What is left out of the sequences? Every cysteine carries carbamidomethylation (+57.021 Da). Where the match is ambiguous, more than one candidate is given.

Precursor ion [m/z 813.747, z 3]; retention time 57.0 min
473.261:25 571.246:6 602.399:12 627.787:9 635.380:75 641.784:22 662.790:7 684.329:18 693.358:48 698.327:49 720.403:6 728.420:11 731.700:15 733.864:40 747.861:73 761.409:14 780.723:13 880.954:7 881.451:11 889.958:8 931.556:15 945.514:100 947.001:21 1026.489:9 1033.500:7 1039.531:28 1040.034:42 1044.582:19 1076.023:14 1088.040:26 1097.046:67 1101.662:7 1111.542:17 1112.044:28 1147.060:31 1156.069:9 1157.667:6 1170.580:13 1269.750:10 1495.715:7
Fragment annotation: 720.403 [y7] | 945.514 [y9 +PQ] | 473.261 [y9^2] | 1044.582 [y10 +V] | 1157.667 [y11 +I] | 889.958 [y17^2] | 1039.531 [y20^2 +GEL] | 693.358 [y20^3] | 1097.046 [y21^2 +D] | 731.700 [y21^3] | 1170.580 [y22^2 +F] | 780.723 [y22^3] | 880.954 [y17-H2O^2] | 881.451 [y17-NH3^2] | 1088.040 [y21-H2O^2] | 1040.034 [y20^2 iso1]
Putative peptide: VFDGELQEGGVLIVPQNFAVAAK with a calcium ion in place of two protons (+37.947 Da); the site is not settled [40%]
Measured neutral mass: 2438.219 Da

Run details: The proteins were cleaved with trypsin. Spectra from LTQ Orbitrap, fragmentation method CID.